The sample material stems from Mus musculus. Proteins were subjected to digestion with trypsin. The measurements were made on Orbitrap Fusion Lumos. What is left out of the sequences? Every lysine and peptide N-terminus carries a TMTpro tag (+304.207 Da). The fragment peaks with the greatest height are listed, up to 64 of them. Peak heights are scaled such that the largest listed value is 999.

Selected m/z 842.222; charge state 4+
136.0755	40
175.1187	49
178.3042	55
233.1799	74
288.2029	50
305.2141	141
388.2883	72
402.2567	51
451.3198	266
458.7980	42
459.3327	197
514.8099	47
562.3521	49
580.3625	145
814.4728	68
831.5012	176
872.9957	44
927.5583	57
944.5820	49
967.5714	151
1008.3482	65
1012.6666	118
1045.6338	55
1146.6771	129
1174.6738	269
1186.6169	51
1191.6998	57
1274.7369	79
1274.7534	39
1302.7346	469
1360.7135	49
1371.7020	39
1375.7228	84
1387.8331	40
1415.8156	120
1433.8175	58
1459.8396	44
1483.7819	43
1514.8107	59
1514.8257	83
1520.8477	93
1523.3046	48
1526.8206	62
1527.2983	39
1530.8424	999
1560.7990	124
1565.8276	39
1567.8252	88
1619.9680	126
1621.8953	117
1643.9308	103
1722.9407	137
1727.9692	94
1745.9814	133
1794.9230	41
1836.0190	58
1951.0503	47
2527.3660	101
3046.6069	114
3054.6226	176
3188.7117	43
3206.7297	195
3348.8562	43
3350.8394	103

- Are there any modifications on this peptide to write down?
  Modifications to report: none.

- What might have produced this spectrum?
  RIQEITEQLDITTSEYEKEK (99%)

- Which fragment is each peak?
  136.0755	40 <immonium Y>
175.1187	49 <n/a>
178.3042	55 <n/a>
233.1799	74 <n/a>
288.2029	50 <n/a>
305.2141	141 <whole tag>
388.2883	72 <n/a>
402.2567	51 <n/a>
451.3198	266 <y1>
458.7980	42 <n/a>
459.3327	197 <n/a>
514.8099	47 <b6-NH3^2>
562.3521	49 <y2-H2O>
580.3625	145 <y2>
814.4728	68 <b4-NH3>
831.5012	176 <b4>
872.9957	44 <b12^2>
927.5583	57 <b5-NH3>
944.5820	49 <b5>
967.5714	151 <n/a>
1008.3482	65 <n/a>
1012.6666	118 <y3>
1045.6338	55 <b6>
1146.6771	129 <a7>
1174.6738	269 <b7>
1186.6169	51 <n/a>
1191.6998	57 <n/a>
1274.7369	79 <a8>
1274.7534	39 <n/a>
1302.7346	469 <b8>
1360.7135	49 <n/a>
1371.7020	39 <n/a>
1375.7228	84 <n/a>
1387.8331	40 <n/a>
1415.8156	120 <b9>
1433.8175	58 <y6>
1459.8396	44 <n/a>
1483.7819	43 <n/a>
1514.8107	59 <n/a>
1514.8257	83 <n/a>
1520.8477	93 <y7>
1523.3046	48 <n/a>
1526.8206	62 <n/a>
1527.2983	39 <n/a>
1530.8424	999 <b10>
1560.7990	124 <n/a>
1565.8276	39 <n/a>
1567.8252	88 <n/a>
1619.9680	126 <n/a>
1621.8953	117 <y8>
1643.9308	103 <b11>
1722.9407	137 <y9>
1727.9692	94 <n/a>
1745.9814	133 <n/a>
1794.9230	41 <n/a>
1836.0190	58 <y10>
1951.0503	47 <y11>
2527.3660	101 <n/a>
3046.6069	114 <n/a>
3054.6226	176 <n/a>
3188.7117	43 <n/a>
3206.7297	195 <n/a>
3348.8562	43 <n/a>
3350.8394	103 <n/a>